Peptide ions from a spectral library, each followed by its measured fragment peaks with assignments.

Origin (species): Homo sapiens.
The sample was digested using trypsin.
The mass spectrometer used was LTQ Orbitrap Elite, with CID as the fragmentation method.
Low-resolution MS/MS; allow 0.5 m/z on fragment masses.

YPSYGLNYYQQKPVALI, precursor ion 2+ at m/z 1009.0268
509.3 250, 744.5 175,
771.4 187, 772.9 180,
775.5 213, 781.8 191,
787.4 248, 795.3 191 <b7>,
796.9 195, 828.8 261,
837.4 183, 844.4 206,
852.3 195, 861.6 154,
878.8 155, 883.7 183,
896.5 159 <y8>, 917.3 221,
926.3 205, 935.6 161,
937.5 217, 941.6 371,
943.6 170 <b16^2>, 960.4 168,
962.5 206, 976.1 396,
991.6 170, 1001.5 164,
1042.4 204, 1050.3 168,
1051.4 164, 1055.1 173,
1059.7 358 <y9>, 1060.4 146,
1091.9 162, 1099.4 182,
1106.8 149, 1121.5 353 <b9>,
1156.8 164, 1178.4 151,
1185.2 287, 1186.5 147,
1205.8 196, 1218.0 638,
1223.4 158, 1232.4 150,
1241.9 175, 1249.6 243 <b10>,
1288.1 257, 1336.8 308 <y11>,
1342.9 360, 1375.6 191,
1377.6 386 <b11>, 1394.9 211,
1406.3 195, 1471.0 187,
1488.9 173, 1505.7 999 <b12>,
1506.9 184 <y13>, 1529.0 335,
1579.1 143, 1609.9 230,
1756.9 245 <y15>, 1800.3 173
Certainty: firm

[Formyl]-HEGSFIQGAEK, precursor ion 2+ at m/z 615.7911
249.2 142, 277.1 103 <b2-H2O>,
295.2 226 <b2>, 334.2 85 <b3-H2O>,
341.2 107, 352.3 99 <b3>,
404.3 380 <y4>, 405.3 142 <y4 M+1>,
421.1 101 <b4-H2O>, 439.1 168 <b4>,
467.3 149, 492.3 374,
506.7 163, 507.6 619,
510.3 92, 515.3 135 <y5-NH3>,
532.3 298 <y5>, 541.5 121,
550.2 176, 552.3 116,
553.9 519, 561.4 330,
568.2 175 <b5-H2O>, 570.1 120,
571.1 218, 572.9 149,
579.6 90, 581.4 85,
584.0 171, 585.2 84,
586.2 226 <b5>, 587.5 125,
588.8 220, 645.4 103 <y6>,
649.3 92, 661.3 98,
681.3 89 <b6-H2O>, 699.3 360 <b6>,
707.3 81, 711.0 219,
717.6 109, 738.5 119,
741.2 148, 748.1 154,
754.2 120, 770.4 159,
782.5 92, 791.9 94,
792.6 335 <y7>, 797.0 152,
809.4 251 <b7-H2O>, 827.4 384 <b7>,
836.5 99, 872.5 94,
879.5 159 <y8>, 880.5 88 <y8 M+1>,
918.5 97 <y9-H2O>, 934.8 82,
936.5 999 <y9>, 937.4 115,
972.6 95, 1065.6 259 <y10>,
1066.7 131 <y10 M+1>, 1075.6 326
Certainty: good

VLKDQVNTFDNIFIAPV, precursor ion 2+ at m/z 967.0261
286.2 71 <y3>, 535.8 62,
545.3 95, 559.6 76,
640.9 63, 664.1 74,
665.4 64 <b6-H2O>, 680.1 99,
683.6 136 <b6>, 688.9 74,
730.4 92, 731.5 66,
736.8 75, 743.0 70,
781.2 90, 786.0 158,
787.5 72, 794.4 69,
797.5 59 <b7>, 804.5 88,
816.1 65, 821.5 92,
824.5 187 <b14^2>, 825.2 80,
828.9 91, 837.5 119,
842.4 142, 846.0 107,
851.3 272, 860.0 245 <b15^2>,
866.0 61, 869.6 59,
918.7 86, 923.3 74,
928.9 80, 934.1 70,
1004.2 62, 1020.4 72,
1027.5 66 <b9-H2O>, 1044.3 143,
1045.7 128 <b9>, 1071.5 78,
1118.7 64 <y10-H2O>, 1156.6 59,
1160.7 105 <b10>, 1172.5 96,
1193.5 152, 1195.5 91,
1250.7 72 <y11>, 1274.8 64 <b11>,
1342.4 104, 1361.9 81,
1362.7 68, 1387.8 200 <b12>,
1420.5 79, 1478.0 75,
1534.9 70 <b13>, 1615.2 59,
1647.8 454 <b14>, 1648.8 78 <b14 M+1>,
1702.1 64 <b15-NH3>, 1718.2 116,
1718.9 999 <b15>, 1720.5 78
Certainty: firm